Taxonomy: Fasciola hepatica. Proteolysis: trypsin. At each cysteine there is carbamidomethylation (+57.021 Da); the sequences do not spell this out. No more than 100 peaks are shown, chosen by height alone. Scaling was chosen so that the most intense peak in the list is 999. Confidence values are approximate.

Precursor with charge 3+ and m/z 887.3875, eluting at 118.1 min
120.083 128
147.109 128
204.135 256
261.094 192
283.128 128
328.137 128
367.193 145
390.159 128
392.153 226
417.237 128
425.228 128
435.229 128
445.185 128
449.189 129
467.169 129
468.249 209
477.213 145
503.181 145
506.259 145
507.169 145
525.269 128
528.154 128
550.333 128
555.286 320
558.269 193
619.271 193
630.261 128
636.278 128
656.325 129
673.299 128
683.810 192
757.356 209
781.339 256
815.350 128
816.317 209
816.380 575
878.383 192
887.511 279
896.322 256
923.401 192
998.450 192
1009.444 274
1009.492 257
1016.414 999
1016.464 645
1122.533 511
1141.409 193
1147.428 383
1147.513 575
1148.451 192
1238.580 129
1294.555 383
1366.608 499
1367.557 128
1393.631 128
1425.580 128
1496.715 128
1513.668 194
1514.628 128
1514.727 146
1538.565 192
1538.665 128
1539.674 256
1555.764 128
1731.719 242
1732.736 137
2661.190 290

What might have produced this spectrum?
STGKEYDDLIDEFMEACTSTYGK
Confidence in the match: almost certain

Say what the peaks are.
m/z 1122.533: b10
m/z 1366.608: b12
m/z 1294.555: y11
m/z 555.286: y5
m/z 1009.444: b9
m/z 204.135: y2
m/z 781.339: b7
m/z 468.249: y4
m/z 757.356: b13++
m/z 1513.668: b13
m/z 619.271: b11++
m/z 683.810: b12++
m/z 878.383: b15-H2O++
m/z 367.193: y3
m/z 656.325: y6
m/z 120.083: imm F

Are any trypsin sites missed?
Uncut after K4; total 1.

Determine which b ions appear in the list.
b7, b9, b10, b11, b12 and b13.

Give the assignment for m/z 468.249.
The peak at m/z 468.249 belongs to y4, i.e. the last 4 residues (TYGK), charge 1+.

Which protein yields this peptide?
Malic enzyme (D915_004108, A0A4E0RCT2), residues 233 to 255.